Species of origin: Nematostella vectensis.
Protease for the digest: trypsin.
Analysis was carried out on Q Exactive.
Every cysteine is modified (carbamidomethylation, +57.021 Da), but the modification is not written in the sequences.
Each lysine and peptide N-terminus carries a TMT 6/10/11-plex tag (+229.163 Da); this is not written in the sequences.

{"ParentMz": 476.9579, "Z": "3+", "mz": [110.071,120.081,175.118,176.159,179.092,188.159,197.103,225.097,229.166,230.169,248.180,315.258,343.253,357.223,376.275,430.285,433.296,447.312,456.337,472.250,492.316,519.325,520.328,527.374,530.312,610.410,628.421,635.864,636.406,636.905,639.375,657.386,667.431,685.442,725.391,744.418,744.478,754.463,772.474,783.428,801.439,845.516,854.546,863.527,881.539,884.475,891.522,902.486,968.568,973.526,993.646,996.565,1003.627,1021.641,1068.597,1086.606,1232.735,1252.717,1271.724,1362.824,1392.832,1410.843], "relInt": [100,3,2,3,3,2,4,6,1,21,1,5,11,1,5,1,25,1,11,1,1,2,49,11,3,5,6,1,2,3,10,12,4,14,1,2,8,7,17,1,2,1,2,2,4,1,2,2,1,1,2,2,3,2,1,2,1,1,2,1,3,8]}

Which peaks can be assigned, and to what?
y1 (376.275), y2 (433.296), y3 (520.328), y4 (657.386), y5 (744.418), y6 (801.439), y7 (902.486), y8 (973.526), y9 (1086.606), b1 (343.253), b2 (456.337), b3 (527.374), b4 (628.421), b5 (685.442), b6 (772.474), b8 (996.565), y4-H2O (639.375), y6-H2O (783.428), y7-H2O (884.475), y9-H2O (1068.597), b4-H2O (610.410), b5-H2O (667.431), b6-H2O (754.463), b7-H2O (891.522), a1 (315.258), a6 (744.478), a8 (968.568), internal SH-CO (197.103), internal SH (225.097), imm(H) (110.071), cleaved tag (230.169)

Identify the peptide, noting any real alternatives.
ILATGSHSGK
Est. probability: 0.99

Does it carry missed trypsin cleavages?
No.

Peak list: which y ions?
y1, y2, y3, y4, y5, y6, y7, y8 and y9.

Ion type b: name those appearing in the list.
b1, b2, b3, b4, b5, b6 and b8.